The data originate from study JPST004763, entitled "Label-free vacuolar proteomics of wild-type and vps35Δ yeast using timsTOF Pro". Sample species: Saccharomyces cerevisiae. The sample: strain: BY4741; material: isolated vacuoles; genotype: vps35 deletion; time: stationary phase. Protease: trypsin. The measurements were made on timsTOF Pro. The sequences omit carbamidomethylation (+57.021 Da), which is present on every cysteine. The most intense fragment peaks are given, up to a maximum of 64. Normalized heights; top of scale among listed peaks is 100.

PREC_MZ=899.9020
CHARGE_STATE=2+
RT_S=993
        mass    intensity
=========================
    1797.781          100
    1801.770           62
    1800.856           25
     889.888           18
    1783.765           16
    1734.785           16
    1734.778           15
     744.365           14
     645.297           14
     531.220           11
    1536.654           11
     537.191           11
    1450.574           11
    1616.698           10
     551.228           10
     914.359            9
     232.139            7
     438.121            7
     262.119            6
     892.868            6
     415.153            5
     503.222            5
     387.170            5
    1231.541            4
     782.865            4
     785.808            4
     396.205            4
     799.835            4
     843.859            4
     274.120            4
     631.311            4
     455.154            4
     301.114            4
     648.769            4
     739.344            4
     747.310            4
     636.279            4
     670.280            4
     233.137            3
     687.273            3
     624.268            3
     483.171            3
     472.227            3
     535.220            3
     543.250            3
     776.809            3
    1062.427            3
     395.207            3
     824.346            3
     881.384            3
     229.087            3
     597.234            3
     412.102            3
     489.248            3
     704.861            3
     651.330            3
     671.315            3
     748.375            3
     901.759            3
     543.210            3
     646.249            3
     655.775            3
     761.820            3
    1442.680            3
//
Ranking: {"SM(ox)FTNEESIVSYYGR": "high"}
PTMs: oxidation on M2
Error: +0.8 ppm
Share of listed intensity explained: 8%
Bonds covered: 5 of 14
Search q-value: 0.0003
Source protein: Axial budding pattern protein 2 (AXL2, P38928)
Precursor neutral mass: 1797.789 Da
Peak labels:
m/z 232.139: y(2)+
m/z 597.234: b(5)+
m/z 645.297: y(5)+
m/z 744.365: y(6)+
m/z 782.865: y(13)++